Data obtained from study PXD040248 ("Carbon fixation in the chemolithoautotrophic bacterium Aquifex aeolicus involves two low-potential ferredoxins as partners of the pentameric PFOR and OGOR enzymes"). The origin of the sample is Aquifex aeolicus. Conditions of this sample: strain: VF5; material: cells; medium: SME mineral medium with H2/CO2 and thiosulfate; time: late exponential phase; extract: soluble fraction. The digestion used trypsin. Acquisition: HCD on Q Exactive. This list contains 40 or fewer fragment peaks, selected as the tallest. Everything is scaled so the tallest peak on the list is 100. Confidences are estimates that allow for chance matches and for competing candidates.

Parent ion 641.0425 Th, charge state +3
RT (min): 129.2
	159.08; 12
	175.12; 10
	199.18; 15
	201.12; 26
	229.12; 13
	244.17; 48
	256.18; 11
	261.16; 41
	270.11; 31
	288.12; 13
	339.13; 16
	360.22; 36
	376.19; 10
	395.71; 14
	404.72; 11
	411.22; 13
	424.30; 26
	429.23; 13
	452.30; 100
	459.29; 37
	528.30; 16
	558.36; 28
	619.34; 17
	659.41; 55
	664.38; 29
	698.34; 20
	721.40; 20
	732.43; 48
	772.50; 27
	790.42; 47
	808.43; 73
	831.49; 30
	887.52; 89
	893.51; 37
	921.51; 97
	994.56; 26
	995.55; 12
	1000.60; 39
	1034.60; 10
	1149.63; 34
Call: RVPVPDGSLIDLTVVVNK, 0.99
Bonds covered: 13 of 17; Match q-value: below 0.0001; Organism: Aquifex aeolicus; Neutral mass: 1920.106 Da; Order not shown by the fragments: R1-V2, P3-V4, P5-D6, N17-K18
Peak annotations:
ion	m/z
y2	261.16
y3	360.22
y4	459.29
y5	558.36
y6	659.41
y7	772.50
y8	887.52
y9	1000.60
b2	256.18
b4	452.30
b6	664.38
b7	721.40
b8	808.43
b8++	404.72
b9	921.51
b10	1034.60
b11	1149.63
b8-H2O	790.42
b8-H2O++	395.71
a4	424.30
internal SL	201.12
internal ID	229.12
internal PDG	270.11
internal SLID	429.23
Likely co-fragmented peptide: GTEYVIDFLPK (2+, m/z 641.34): b2 159.08, y2 244.17, b3 288.12, y5 619.34, y6 732.43, y7 831.49, y8 994.56